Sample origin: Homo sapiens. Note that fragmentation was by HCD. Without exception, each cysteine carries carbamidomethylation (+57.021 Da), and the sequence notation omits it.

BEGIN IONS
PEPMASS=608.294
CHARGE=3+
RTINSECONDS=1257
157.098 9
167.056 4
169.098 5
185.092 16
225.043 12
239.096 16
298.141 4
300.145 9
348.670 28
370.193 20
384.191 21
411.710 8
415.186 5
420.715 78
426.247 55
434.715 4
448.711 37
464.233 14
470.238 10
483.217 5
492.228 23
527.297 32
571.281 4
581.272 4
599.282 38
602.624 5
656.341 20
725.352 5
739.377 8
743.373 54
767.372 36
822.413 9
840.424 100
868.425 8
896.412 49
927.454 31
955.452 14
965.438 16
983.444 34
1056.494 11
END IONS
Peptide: PTRDEPAESPSETPGPR (confident, 99%)
Modifications: none | Theoretical neutral mass: 1821.8493 Da | Explained intensity: 93% | Bonds covered: 10 of 16 | Protein: Opioid growth factor receptor (OGFR, Q9NZT2) | Position in protein: 589-605 | Taxon: Homo sapiens | Observed mass: 1821.860 Da | Stretches of unproven order: P1-D4, P14-R17
Ions assigned: {"int. SP-CO": 157.098, "int. PA": 169.098, "int. SP": 185.092, "int. EPA": 298.141, "b5^2": 300.145, "b6^2": 348.670, "b7^2": 384.191, "y8-H2O^2": 411.710, "int. PSET": 415.186, "y8^2": 420.715, "y4": 426.247, "b8^2": 448.711, "y9^2": 464.233, "b4": 470.238, "b9-H2O^2": 483.217, "b9^2": 492.228, "y5": 527.297, "b5-H2O": 581.272, "b5": 599.282, "prec-NH3^3": 602.624, "y6": 656.341, "y7-H2O": 725.352, "a7": 739.377, "y7": 743.373, "b7": 767.372, "y8-H2O": 822.413, "y8": 840.424, "a8": 868.425, "b8": 896.412, "y9": 927.454, "a9": 955.452, "b9-H2O": 965.438, "b9": 983.444, "y10": 1056.494}